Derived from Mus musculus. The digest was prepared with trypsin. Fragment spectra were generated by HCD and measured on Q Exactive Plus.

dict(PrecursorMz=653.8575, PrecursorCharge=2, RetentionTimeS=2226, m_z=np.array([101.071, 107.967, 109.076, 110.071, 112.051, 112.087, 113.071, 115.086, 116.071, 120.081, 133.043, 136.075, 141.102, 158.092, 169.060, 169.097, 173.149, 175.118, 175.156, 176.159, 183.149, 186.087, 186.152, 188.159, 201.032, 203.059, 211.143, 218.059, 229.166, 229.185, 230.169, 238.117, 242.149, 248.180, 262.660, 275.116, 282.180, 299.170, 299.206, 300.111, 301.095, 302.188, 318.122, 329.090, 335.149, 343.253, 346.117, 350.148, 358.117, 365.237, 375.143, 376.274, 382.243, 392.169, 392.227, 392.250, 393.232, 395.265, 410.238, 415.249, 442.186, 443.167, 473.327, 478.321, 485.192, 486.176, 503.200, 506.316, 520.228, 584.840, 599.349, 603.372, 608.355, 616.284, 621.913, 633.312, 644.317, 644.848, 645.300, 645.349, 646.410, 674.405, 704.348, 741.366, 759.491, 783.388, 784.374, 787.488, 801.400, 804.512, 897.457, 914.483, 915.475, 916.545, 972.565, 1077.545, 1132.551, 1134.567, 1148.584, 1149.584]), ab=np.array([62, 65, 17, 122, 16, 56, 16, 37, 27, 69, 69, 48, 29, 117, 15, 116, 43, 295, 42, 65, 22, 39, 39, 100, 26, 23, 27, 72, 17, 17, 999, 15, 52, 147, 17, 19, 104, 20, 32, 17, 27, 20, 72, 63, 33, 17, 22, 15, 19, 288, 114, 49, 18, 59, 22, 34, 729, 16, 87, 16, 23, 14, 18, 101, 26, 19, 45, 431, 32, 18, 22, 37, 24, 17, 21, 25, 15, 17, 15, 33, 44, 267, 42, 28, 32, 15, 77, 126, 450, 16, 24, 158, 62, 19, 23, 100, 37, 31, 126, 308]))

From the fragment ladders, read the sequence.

Given a precursor m/z of 653.8575 and a charge of 2+, the neutral mass equals 1305.700 Da.

y series (read from the C-terminus; start 19.018, water plus a proton):
y1 175.118: +156.100 = R
y2 335.149: +160.031 = C(+57.02)
y3 392.169: +57.020 = G
y4 520.228: +128.059 = Q
y5 633.312: +113.084 = L/I
y6 704.348: +71.036 = A
y7 801.400: +97.052 = P
y8 914.483: +113.083 = L/I
Gap from the last y ion to MH+: 392.22 = Y with the terminal +229.16

Take a proton (1.007) as the start and read the b series from the N-terminus:
b1 393.232: +392.225 = Y with the terminal +229.16
b2 506.316: +113.084 = L/I
b3 603.372: +97.056 = P
b4 674.405: +71.033 = A
b5 787.488: +113.083 = L/I
b7 972.565: +185.077 = a gap, perhaps A + N, or G + Q
Interval from the last b ion to the full peptide (MH+ less H2O): 316.13 = a gap, perhaps C(+57.02) + R

(+229.16)-YLPALQGC(+57.02)R, calculated mass 1305.707 Da, is the peptide that was matched. The masses do not tell L from I, so that choice is not read from the ladders.

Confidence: 0.99
Peak labels:
101.071	imm(Q)
112.087	imm(R-17)
133.043	imm(C(cam))
136.075	imm(Y)
141.102	PA-28 internal
158.092	y_1-17
169.097	PA internal
175.118	y_1
183.149	LP-28 internal
186.087	QG internal
211.143	LP internal
218.059	GC(+57.02) internal
230.169	whole tag
242.149	LQ internal
282.180	LPA internal
299.170	LQG internal
318.122	y_2-17
335.149	y_2
346.117	QGC(+57.02) internal
365.237	a_1
375.143	y_3-17
392.169	y_3
393.232	b_1
395.265	LPAL internal
410.238	PALQ internal
478.321	a_2
503.200	y_4-17
506.316	b_2
520.228	y_4
603.372	b_3
616.284	y_5-17
633.312	y_5
644.848	precursor-18(2+)
645.349	precursor-17(2+)
646.410	a_4
674.405	b_4
704.348	y_6
759.491	a_5
784.374	y_7-17
787.488	b_5
801.400	y_7
897.457	y_8-17
914.483	y_8
972.565	b_7